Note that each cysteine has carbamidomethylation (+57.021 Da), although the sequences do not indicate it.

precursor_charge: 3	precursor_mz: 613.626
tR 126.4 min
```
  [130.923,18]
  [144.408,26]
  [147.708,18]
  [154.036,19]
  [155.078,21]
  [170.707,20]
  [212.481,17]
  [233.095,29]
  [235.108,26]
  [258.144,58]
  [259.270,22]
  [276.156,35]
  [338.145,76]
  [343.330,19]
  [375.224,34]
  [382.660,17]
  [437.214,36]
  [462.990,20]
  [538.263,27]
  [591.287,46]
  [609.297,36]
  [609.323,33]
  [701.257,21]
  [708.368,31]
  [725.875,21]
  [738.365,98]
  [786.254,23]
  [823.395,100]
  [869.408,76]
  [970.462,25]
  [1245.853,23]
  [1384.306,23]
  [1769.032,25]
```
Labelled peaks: 276.16 y2+ +EK, 375.22 y3+ +V, 609.32 y5+ +SF, 738.37 y6+ +E, 869.41 y7+ +M, 338.15 b3+ +AEH, 437.21 b4+ +V, 538.26 b5+ +T, 609.30 b6+ +A, 708.37 b7+ +V, 823.40 b8+ +D, 970.46 b9+ +F, 258.14 y2-H2O+, 591.29 b6-H2O+, 235.11 internal SF
Rank 1: AEHVTAVDFMESFVEK
ID confidence: secure
Close rivals: none close
Elemental formula: C82H123N19O27S | Organism: Sparus aurata | Observed mass: 1837.856 Da

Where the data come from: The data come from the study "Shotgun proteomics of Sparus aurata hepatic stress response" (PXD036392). In terms of species, the sample is from Sparus aurata. Digestion was done with trypsin. MS/MS acquired on Q Exactive.